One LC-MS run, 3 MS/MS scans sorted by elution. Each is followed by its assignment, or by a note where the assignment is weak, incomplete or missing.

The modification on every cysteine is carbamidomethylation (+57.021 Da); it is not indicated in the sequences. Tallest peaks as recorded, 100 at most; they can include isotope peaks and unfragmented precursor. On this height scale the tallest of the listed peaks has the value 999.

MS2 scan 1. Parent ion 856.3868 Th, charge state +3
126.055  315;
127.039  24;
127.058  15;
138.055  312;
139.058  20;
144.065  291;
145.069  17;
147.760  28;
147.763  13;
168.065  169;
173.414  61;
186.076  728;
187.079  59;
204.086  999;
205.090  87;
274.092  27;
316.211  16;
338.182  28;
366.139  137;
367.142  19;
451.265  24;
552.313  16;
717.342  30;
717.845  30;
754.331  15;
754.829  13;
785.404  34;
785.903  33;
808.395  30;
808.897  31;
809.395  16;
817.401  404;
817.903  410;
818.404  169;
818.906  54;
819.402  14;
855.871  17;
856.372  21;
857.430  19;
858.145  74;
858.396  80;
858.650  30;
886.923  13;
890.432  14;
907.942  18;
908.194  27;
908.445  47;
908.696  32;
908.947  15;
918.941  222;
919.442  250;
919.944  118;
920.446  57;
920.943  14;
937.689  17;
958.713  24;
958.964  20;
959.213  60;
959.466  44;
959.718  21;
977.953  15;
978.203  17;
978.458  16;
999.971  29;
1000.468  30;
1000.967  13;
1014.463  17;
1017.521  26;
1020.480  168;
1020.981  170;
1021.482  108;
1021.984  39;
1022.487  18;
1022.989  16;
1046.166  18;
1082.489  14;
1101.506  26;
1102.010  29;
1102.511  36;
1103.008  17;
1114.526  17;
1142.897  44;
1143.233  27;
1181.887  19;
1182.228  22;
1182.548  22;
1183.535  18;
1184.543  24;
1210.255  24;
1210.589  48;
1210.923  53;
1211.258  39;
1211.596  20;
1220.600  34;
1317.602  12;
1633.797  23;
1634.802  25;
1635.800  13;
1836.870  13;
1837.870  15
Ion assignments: none made
Proposed peptide: unassigned

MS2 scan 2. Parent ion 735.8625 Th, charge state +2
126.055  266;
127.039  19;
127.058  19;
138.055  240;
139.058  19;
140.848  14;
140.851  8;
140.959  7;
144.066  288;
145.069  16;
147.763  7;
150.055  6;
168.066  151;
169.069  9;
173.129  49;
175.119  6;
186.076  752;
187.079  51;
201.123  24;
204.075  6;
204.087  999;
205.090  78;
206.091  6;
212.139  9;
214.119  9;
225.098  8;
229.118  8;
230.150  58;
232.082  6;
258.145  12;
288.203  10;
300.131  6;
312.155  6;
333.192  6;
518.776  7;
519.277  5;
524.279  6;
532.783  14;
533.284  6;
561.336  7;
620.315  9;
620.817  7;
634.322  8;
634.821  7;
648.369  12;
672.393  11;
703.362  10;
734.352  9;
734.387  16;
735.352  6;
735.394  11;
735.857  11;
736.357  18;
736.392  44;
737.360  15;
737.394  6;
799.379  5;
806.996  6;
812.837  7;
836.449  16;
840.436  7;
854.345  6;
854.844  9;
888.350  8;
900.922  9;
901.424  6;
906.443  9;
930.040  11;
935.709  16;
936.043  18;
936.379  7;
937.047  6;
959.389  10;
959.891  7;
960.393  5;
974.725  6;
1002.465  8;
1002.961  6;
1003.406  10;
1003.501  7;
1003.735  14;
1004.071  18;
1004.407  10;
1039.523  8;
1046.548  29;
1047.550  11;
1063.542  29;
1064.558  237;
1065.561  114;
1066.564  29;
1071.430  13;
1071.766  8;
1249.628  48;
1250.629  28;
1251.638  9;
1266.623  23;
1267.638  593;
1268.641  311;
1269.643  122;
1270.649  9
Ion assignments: none made
Proposed peptide: unidentified

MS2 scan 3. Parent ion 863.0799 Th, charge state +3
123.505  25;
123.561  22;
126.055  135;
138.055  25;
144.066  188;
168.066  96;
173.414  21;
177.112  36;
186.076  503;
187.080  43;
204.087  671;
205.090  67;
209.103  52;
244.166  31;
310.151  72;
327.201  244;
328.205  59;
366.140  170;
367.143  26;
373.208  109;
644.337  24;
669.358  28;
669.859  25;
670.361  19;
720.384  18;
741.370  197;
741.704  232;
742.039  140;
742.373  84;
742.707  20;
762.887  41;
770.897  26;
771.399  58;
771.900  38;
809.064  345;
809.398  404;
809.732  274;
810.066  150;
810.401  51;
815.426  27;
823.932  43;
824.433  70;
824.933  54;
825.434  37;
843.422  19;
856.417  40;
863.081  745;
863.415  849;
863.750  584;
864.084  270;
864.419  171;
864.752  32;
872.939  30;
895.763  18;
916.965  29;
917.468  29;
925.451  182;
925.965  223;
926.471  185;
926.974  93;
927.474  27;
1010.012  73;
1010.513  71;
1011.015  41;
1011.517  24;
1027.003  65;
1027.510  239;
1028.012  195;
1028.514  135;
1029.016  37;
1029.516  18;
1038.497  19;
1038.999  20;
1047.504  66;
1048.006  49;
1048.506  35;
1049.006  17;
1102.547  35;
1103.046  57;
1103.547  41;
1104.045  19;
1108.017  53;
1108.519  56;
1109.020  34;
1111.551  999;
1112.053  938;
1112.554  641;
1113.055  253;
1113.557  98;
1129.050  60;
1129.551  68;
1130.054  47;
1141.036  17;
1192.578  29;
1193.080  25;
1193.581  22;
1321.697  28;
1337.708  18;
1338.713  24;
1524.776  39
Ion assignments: none made
Proposed peptide: unassigned

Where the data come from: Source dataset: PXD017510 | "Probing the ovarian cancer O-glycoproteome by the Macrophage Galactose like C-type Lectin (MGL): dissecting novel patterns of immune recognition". Sample source (organism): Homo sapiens. The study probes the ovarian cancer O-glycoproteome for Tn-carrying glycopeptides that bind the dendritic cell lectin MGL, using lectin weak affinity chromatography with MGL or VVA on glycoengineered ovarian cancer cells (COSMC knockout SimpleCells) and tumor tissues. These runs are VVA-enriched glycopeptides from total cell lysate or secretome of two ovarian cancer cell lines. Experimental condition: strain: OVCAR-3; material: total cell lysate; genotype: COSMC knockout (SimpleCell); medium: RPMI 1640 with 10% fetal calf serum; health: ovarian cancer; extract: VVA lectin weak affinity chromatography Tn-glycopeptide enrichment. Proteolytic enzyme: trypsin. Peptides were fragmented with HCD and the spectra were recorded on Orbitrap Fusion.